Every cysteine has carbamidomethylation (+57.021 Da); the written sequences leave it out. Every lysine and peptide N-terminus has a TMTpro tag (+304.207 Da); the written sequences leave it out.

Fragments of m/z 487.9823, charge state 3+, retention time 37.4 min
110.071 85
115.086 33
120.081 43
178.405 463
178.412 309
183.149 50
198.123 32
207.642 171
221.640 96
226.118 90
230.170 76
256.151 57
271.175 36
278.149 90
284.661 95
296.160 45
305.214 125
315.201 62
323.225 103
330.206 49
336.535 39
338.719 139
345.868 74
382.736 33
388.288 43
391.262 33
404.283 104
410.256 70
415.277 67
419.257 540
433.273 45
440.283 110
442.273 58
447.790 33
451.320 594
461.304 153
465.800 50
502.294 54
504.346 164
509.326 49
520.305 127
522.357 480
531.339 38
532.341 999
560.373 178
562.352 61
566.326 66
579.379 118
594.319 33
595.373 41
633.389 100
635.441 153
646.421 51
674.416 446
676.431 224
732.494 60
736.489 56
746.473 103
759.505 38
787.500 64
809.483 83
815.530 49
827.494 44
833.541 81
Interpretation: QSLPPLAK (confidence 99%)
Modified residues: only the fixed ones
Elemental formula: C55[13C]14H118N12[15N]4O17
Matched intensity: 25%
Bond coverage: 7 of 7
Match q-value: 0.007
From protein: Ras association domain-containing protein 8 (RASSF8, Q8NHQ8)
Species: Homo sapiens
Observed mass: 1460.925 Da
Fragment ions: y1 (451.320), y2 (522.357), y3 (635.441), y4 (732.494), y5 2+ (415.277), b1 (433.273), b2 (520.305), b3 (633.389), b5 (827.494), y2-H2O (504.346), b2-H2O (502.294), b5-H2O (809.483), tag ion (305.214)

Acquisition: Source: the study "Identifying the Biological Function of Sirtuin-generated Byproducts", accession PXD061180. The sample under study is from Homo sapiens. The protease used was trypsin. Fragmentation: HCD; instrument: Orbitrap Fusion Lumos.